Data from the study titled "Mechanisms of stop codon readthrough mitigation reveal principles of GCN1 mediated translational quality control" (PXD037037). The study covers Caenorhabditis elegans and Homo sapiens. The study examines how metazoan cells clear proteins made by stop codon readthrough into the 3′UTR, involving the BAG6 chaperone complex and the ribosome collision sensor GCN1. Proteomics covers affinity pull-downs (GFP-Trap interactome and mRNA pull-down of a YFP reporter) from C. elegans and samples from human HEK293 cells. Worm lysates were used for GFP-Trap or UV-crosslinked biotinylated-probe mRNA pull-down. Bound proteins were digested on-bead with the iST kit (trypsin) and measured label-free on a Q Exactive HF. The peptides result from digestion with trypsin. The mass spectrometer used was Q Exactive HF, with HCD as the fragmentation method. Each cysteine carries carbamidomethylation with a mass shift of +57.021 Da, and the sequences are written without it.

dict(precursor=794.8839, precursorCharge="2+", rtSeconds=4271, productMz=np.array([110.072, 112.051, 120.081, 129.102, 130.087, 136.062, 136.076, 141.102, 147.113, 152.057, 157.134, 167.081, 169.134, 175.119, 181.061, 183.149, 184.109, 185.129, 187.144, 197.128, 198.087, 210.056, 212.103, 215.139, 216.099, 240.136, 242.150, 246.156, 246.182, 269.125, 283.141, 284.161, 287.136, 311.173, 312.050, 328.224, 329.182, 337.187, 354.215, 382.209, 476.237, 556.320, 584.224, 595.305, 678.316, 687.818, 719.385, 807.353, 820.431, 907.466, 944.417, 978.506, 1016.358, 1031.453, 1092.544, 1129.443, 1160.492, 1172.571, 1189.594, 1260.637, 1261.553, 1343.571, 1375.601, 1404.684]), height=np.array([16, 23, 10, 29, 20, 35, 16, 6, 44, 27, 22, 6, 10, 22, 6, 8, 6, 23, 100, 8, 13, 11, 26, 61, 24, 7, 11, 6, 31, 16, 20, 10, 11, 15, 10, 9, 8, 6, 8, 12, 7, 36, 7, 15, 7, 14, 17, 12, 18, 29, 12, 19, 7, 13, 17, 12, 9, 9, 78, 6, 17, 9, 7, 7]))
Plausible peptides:
  TILTESHEAMDDVK | 99%
Elemental formula: C66H109N17O26S | Monoisotopic mass: 1587.7450 Da | Precursor mass error: +5.2 ppm | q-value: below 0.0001 | From protein: Lon protease homolog 2, peroxisomal (lonp-2, Q9XW87) | Measured neutral mass: 1587.753 Da | Order taken from the database: T1-I2, A9-M10
Matched peaks: 110.072 -> immonium H, 129.102 -> y1-H2O, 130.087 -> y1-NH3, 147.113 -> y1, 187.144 -> a2, 197.128 -> b2-H2O, 215.139 -> b2, 246.182 -> y2, 328.224 -> b3, 476.237 -> y4, 678.316 -> y6, 687.818 -> y12^2, 807.353 -> y7, 944.417 -> y8, 1031.453 -> y9, 1160.492 -> y10, 1343.571 -> b12